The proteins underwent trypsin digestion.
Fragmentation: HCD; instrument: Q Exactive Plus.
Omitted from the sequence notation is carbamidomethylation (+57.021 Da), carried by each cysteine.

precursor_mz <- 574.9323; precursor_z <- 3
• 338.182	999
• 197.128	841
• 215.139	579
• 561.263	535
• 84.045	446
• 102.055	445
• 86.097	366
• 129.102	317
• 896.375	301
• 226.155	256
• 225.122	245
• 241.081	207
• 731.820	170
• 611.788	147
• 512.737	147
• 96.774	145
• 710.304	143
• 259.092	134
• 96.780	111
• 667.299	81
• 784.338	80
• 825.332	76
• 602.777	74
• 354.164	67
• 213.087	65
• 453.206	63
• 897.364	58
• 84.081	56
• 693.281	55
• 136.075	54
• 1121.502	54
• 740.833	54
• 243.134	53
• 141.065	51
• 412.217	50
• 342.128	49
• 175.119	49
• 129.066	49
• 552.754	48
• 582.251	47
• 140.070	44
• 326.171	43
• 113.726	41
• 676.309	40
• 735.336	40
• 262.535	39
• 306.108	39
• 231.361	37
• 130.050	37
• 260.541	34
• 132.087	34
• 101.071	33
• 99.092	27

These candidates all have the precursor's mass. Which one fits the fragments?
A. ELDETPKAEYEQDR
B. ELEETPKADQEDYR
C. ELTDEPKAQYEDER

Best fit: B
Matched fragment ions of the b and y series: 4 for A, 13 for B and 4 for C.

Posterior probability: 0.99
Marked peaks:
338.182 y2
215.139 a2
561.263 y9^2+
84.045 imm(E-H2O)
102.055 a1
86.097 imm(L/I)
896.375 y7
226.155 int(PK)
225.122 b2-H2O
241.081 int(EE-H2O)
731.820 y12-H2O^2+
611.788 y10^2+
512.737 y8^2+
710.304 y5
259.092 int(EE)
667.299 y11-H2O^2+
825.332 y6
602.777 y10-H2O^2+
354.164 b3-H2O
453.206 y3
84.081 imm(K-NH3)
693.281 y5-NH3
136.075 imm(Y)
740.833 y12^2+
243.134 b2
412.217 int(PKAD)
175.119 y1
552.754 y9-NH3^2+
582.251 y4
676.309 y11^2+
101.071 imm(Q)